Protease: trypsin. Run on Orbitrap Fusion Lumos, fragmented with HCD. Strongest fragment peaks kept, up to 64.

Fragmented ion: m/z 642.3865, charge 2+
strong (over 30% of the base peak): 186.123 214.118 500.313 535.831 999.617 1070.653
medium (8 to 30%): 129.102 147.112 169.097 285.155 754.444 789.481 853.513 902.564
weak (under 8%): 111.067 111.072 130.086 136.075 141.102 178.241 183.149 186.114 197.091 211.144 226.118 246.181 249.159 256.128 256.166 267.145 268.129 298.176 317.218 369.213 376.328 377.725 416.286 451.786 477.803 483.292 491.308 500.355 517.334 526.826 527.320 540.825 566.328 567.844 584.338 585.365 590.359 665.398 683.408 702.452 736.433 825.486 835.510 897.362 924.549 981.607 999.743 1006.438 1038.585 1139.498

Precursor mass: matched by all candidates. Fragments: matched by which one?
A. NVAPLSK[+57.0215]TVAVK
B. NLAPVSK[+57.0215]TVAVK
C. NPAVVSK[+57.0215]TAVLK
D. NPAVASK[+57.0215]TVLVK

NVAPLSK[+57.0215]TVAVK, labeled A.

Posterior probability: 90%
Peak annotations:
- 147.112: y1
- 246.181: y2
- 317.218: y3
- 416.286: y4
- 517.334: y5
- 702.452: y6
- 789.481: y7
- 902.564: y8
- 451.786: y8(2+)
- 999.617: y9
- 500.313: y9(2+)
- 1070.653: y10
- 535.831: y10(2+)
- 585.365: y11(2+)
- 214.118: b2
- 285.155: b3
- 1038.585: b10
- 129.102: y1-18
- 130.086: y1-17
- 981.607: y9-18
- 491.308: y9-18(2+)
- 526.826: y10-18(2+)
- 527.320: y10-17(2+)
- 197.091: b2-17
- 267.145: b3-18
- 268.129: b3-17
- 186.123: a2
- 141.102: int(AP-28)
- 169.097: int(AP)
- 183.149: int(PL-28)
- 211.144: int(PL)
- 298.176: int(PLS)
- 369.213: int(APLS)
- 483.292: int(PLSK[+57.0215])
- 584.338: int(PLSK[+57.0215]T)
- 683.408: int(PLSK[+57.0215]TV)